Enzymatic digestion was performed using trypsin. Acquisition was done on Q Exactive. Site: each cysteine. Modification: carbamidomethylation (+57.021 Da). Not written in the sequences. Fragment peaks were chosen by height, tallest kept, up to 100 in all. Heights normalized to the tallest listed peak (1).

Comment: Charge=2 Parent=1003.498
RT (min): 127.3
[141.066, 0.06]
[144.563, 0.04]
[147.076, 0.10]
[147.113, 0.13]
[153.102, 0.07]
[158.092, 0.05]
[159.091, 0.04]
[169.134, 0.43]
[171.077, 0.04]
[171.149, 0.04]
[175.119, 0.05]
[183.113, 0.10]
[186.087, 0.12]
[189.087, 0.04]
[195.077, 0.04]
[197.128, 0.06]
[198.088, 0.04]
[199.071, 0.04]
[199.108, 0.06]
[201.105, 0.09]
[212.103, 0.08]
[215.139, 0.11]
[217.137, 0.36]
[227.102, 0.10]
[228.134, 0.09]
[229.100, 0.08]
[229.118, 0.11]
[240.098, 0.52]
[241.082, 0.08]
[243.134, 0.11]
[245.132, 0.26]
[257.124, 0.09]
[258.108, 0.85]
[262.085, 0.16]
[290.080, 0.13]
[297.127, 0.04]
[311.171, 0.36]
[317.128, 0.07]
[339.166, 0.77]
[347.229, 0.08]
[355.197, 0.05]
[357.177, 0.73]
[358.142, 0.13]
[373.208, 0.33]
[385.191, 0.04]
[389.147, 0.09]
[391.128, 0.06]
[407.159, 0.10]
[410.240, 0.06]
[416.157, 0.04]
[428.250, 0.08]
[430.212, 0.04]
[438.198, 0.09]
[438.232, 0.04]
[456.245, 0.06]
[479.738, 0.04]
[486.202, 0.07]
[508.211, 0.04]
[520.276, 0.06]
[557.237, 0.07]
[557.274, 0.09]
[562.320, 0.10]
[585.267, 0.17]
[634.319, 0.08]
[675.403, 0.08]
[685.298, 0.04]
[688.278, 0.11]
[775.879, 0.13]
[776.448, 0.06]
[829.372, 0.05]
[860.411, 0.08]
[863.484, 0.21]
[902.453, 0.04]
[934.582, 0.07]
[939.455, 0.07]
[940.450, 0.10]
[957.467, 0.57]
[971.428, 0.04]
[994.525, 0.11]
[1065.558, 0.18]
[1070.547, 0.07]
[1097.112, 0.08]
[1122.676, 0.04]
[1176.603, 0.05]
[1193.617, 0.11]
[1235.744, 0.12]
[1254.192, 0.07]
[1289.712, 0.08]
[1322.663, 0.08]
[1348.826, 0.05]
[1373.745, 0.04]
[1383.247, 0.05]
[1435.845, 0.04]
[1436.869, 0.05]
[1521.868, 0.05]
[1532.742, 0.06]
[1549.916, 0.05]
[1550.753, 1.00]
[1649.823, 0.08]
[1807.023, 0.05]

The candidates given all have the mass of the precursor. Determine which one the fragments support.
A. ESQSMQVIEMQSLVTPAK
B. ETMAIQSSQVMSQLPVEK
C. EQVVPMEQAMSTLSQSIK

C
b and y ions matched: 1 for A, 1 for B and 16 for C.

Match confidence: firm
Peaks accounted for: y(1) at 147.113, internal VP-CO at 169.134, internal ST-H2O at 171.077, internal ST at 189.087, internal VP at 197.128, internal PM-CO at 201.105, internal TL at 215.139, internal QV at 228.134, internal PM at 229.100, b(2)-H2O at 240.098, b(2)-NH3 at 241.082, b(2) at 258.108, b(3)-H2O at 339.166, y(3) at 347.229, b(3) at 357.177, internal PME at 358.142, internal MEQ at 389.147, a(4) at 428.250, b(4)-H2O at 438.232, b(4) at 456.245, internal PMEQ at 486.202, internal PMEQA at 557.237, y(5) at 562.320, y(6) at 675.403, internal PMEQAM at 688.278, y(14)^2+ at 775.879, y(7) at 776.448, y(8) at 863.484, y(9) at 994.525, y(10) at 1065.558, y(11)-NH3 at 1176.603, y(11) at 1193.617, y(12) at 1322.663, y(14)-H2O at 1532.742, y(14) at 1550.753, y(15) at 1649.823